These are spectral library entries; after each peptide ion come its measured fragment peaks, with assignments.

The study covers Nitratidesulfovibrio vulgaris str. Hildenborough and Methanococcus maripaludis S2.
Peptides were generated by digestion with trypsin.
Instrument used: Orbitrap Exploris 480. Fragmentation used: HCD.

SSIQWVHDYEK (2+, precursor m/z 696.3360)
    942.5421 [100]
    976.4562 [49] = y(7)
    251.1225 [43]
    1113.6063 [38]
    691.3079 [35] = y(5)
    732.4029 [31]
    471.7744 [30]
    790.3771 [28] = y(6)
    279.1176 [21]
    270.1464 [18] = b(3)-H2O
    1087.4907 [18] = y(8)-NH3
    1104.5160 [18] = y(8)
    129.1027 [18] = y(1)-H2O
    544.2494 [17] = y(8)-NH3^2
    778.4135 [16]
    554.2474 [15] = y(4)
    147.1134 [14] = y(1)
    845.4891 [13]
    242.1512 [12]
    336.1390 [12]
    687.8439 [12]
    450.1829 [11]
    439.2212 [11] = y(3)
    557.3065 [10]
    630.8405 [10]
    175.1197 [10]
    609.3036 [9] = y(9)^2
    543.7556 [9] = y(8)-H2O^2
    1096.5828 [9]
    405.1603 [9]
    588.3339 [9]
    104.0532 [9]
    416.2180 [8] = b(4)
    101.0714 [8] = Imm-Q
    175.0720 [8] = b(2)
    319.1418 [7]
    528.7954 [7]
    687.3543 [7]
    1056.5834 [7]
    130.0869 [7] = y(1)-NH3
    645.3743 [7]
    159.0924 [7] = Imm-W
    422.1867 [7]
    305.1830 [6]
    877.4784 [6]
    120.0812 [6]
    1086.5039 [6] = y(8)-H2O
    206.1002 [6]
    516.3294 [6]
    552.7607 [5] = y(8)^2
    147.0771 [5] = a(2)
    545.1987 [5] = int. HDYE
    602.3004 [5] = b(5)
    830.3527 [5]
    288.1589 [5] = b(3)
    614.3315 [5]
    1245.5601 [5] = b(10)
    574.3416 [5]
    1260.6821 [5]
    136.0762 [5] = Imm-Y
    622.3275 [5]
    673.2920 [4] = y(5)-H2O
    958.4232 [4]
    1217.5931 [4] = y(9)
P(correct): 0.99